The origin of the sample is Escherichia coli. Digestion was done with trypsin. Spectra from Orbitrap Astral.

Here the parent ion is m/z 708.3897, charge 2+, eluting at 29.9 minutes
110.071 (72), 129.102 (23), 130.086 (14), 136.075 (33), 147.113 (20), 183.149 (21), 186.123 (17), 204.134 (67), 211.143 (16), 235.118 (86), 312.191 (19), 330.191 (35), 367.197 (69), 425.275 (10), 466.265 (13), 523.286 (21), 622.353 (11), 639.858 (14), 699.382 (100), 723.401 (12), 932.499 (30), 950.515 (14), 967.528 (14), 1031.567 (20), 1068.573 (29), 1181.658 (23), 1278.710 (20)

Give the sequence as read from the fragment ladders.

At charge 2+, a precursor m/z of 708.3897 gives a neutral mass of 1414.765 Da.

y series from the C-terminal end, starting value H2O + H+ (19.018):
y1 147.113: +128.095 = K
y2 204.134: +57.021 = G
y3 367.197: +163.063 = Y
y4 466.265: +99.068 = V
y5 523.286: +57.021 = G
y6 622.353: +99.067 = V
y7 723.401: +101.048 = T
y9 967.528: +244.127 = a gap consistent with F + P, or L/I + M
y10 1068.573: +101.045 = T
y11 1181.658: +113.085 = L/I
y12 1278.710: +97.052 = P
From the end of the y ladder to the whole peptide (MH+): 137.06 = H

b ladder (N-terminus first), start = proton (1.007):
b2 235.118: +234.111 = a gap consistent with A + Y, or F + S, or H + P
b ion 950.515: +715.397 = residues not identified by this step

Combined: HPLT{244.127}TVGVYGK. These steps give only the mass of each gap. Read L as L or I.

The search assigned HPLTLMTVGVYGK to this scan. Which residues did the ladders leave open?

244.127 = LM (calculated 244.125)
Calculated mass 1414.764 Da; observed 1414.765 Da.

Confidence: 99%
Fragment assignments: 110.071 [immonium H], 129.102 [y1-H2O+], 130.086 [y1-NH3+], 136.075 [immonium Y], 147.113 [y1+], 183.149 [int(PL-CO)], 186.123 [y2-H2O+], 204.134 [y2+], 211.143 [int(PL)], 235.118 [b2+], 312.191 [int(PLT)], 330.191 [b3-H2O+], 367.197 [y3+], 425.275 [int(PLTL)], 466.265 [y4+], 523.286 [y5+], 622.353 [y6+], 639.858 [y12++], 699.382 [prec-H2O++], 723.401 [y7+], 932.499 [b9-H2O+], 950.515 [b9+], 967.528 [y9+], 1031.567 [b10-H2O+], 1068.573 [y10+], 1181.658 [y11+], 1278.710 [y12+]